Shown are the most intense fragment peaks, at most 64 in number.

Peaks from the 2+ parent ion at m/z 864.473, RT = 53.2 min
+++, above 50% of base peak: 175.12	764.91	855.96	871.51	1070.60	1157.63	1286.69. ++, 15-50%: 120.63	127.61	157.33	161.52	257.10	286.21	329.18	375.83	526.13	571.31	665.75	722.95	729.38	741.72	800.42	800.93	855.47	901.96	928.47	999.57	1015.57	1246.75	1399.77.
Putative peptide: KAELESAQAAQAQVKR
Certainty: 99%
Molecular formula: C72H126N24O25 | Calculated mass: 1726.9326 Da | Explained intensity: 73% | Bonds covered: 10 of 15 | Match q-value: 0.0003 | Source protein: N(Alpha)-acetyltransferase 15/16, isoform A (Naa15-16, Q9VWI2) | Residues: 608-623 | Order not fixed by the main ion series: A10-K15
Fragment matches: y1 175.12, b3 329.18, b5 571.31, b7 729.38, y14++ 764.91, y15++ 800.42, y15++ M+1 800.93, prec-H2O++ 855.47, prec-NH3++ 855.96, y8 871.51, b9 928.47, y9 999.57, y10 1070.60, y11 1157.63, y12 1286.69, y13 1399.77

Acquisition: Sample species: Drosophila melanogaster. The sample: strain: S2R+; material: cells; genotype: control knockdown (lacZ dsRNA). Protease for the digest: trypsin. Fragment spectra were generated by HCD and measured on Q Exactive Plus.